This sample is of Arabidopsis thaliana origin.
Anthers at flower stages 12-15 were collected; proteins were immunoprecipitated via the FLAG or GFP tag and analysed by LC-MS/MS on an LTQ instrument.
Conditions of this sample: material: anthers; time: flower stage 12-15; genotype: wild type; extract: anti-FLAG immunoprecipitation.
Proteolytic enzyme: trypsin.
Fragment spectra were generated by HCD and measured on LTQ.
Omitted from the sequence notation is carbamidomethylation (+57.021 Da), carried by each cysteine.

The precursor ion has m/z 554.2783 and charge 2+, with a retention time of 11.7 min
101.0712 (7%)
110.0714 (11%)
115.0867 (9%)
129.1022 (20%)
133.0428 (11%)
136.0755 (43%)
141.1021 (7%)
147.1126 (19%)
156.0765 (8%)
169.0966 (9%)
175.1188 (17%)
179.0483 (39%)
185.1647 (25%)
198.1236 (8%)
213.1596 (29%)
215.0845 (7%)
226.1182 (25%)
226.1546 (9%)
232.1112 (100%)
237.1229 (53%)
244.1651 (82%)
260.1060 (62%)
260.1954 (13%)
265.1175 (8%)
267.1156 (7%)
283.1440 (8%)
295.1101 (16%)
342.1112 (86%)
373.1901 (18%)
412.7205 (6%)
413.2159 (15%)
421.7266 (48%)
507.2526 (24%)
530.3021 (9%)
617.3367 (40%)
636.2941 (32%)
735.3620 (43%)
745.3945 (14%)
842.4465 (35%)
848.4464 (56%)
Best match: CVIVEGSTSR
How sure: likely
Runners-up: CVLVEGSTSR (unlikely)
I/L variants: identical fragment masses.
Precursor neutral mass: 1106.542 Da
Explained peaks for the first candidate:
| m/z | ion |
|---|---|
| 175.1188 | y1 |
| 507.2526 | y5 |
| 636.2941 | y6 |
| 735.3620 | y7 |
| 848.4464 | y8 |
| 260.1060 | b2 |
| 373.1901 | b3 |
| 133.0428 | a1 |
| 232.1112 | a2 |